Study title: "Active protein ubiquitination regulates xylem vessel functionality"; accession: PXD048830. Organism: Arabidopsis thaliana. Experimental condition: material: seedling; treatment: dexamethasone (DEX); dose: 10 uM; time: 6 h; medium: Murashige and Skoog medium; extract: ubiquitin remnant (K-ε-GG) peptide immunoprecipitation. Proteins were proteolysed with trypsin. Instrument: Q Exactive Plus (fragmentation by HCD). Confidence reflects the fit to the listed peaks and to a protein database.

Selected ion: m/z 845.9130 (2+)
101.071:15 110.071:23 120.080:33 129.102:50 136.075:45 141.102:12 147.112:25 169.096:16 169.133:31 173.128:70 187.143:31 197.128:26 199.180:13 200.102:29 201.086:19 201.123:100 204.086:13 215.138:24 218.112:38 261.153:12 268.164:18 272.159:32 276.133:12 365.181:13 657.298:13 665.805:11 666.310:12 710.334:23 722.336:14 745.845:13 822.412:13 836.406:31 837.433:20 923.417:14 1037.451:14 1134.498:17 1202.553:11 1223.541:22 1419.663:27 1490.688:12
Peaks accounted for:
* 218.11 = y2
* 365.18 = y3
* 722.34 = y5
* 923.42 = y7
* 1037.45 = y8
* 1223.54 = y9
* 1419.66 = y11
* 710.33 = y11^2
* 1490.69 = y12
* 745.85 = y12^2
* 201.12 = b2
* 272.16 = b3
* 200.10 = y2-H2O
* 201.09 = y2-NH3
* 837.43 = b8-H2O
* 173.13 = a2
* 141.10 = AP-CO internal
* 169.10 = AP internal
* 169.13 = PV-CO internal
* 197.13 = PV internal
* 268.16 = VAP internal
* 276.13 = FQ internal
* 101.07 = Imm-Q
* 120.08 = Imm-F
Match: TVAPVWNSNK(gg)DFQA [confident]
Molecular formula: C75H111N21O24 | Precursor error: +0.2 ppm | Share of listed intensity explained: 65% | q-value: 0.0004 | Organism: Arabidopsis thaliana | Order not fixed by the main ion series: T1-V2, P4-V5, S8-N9, K10-D11, Q13-A14